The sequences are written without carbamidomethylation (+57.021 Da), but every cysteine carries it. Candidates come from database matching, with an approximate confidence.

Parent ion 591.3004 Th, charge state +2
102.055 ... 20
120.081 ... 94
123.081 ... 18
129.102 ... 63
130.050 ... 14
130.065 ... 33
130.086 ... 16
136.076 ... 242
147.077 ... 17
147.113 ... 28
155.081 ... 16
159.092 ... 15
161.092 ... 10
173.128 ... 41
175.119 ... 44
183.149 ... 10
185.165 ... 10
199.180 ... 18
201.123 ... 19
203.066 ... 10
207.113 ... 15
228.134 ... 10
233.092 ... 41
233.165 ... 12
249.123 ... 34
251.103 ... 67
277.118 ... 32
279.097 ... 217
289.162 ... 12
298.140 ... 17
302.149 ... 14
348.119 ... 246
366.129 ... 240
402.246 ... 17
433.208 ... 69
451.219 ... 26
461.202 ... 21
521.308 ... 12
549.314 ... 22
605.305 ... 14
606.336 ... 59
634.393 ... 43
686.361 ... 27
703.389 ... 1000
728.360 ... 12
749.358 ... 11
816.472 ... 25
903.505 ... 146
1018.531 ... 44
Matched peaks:
m/z 703.39: y6
m/z 348.12: b3-H2O
m/z 136.08: imm(Y)
m/z 366.13: b3
m/z 279.10: b2
m/z 903.51: y8
m/z 120.08: imm(F)
m/z 251.10: a2
m/z 606.34: y5
m/z 1018.53: y9
m/z 175.12: y1
m/z 173.13: internal SL-CO
m/z 686.36: y6-NH3
m/z 816.47: y7
m/z 549.31: y4
m/z 461.20: b4-H2O
m/z 201.12: internal SL
m/z 402.25: y3
m/z 155.08: internal PG
m/z 302.15: internal PGF
m/z 289.16: y2
m/z 203.07: internal DS
m/z 228.13: internal LN
Sequence: YDSLPGFLNR
ID confidence: 99%
PTMs: none | Precursor error: -1.2 ppm | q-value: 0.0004 | Residues whose order the peaks leave open: none

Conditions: The sample was taken from Nicotiana benthamiana. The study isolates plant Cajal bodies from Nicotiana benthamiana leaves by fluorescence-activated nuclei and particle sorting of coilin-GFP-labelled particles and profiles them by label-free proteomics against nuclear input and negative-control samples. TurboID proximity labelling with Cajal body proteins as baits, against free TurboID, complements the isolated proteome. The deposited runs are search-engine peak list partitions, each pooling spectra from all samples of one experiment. Recorded for this sample: material: leaf; extract: streptavidin-enriched biotinylated proteins; treatment: biotin labelling; method: Q Exactive HF, top7; pooled peak list. Digestion: trypsin. Note that fragments of known charge are reported as if singly charged.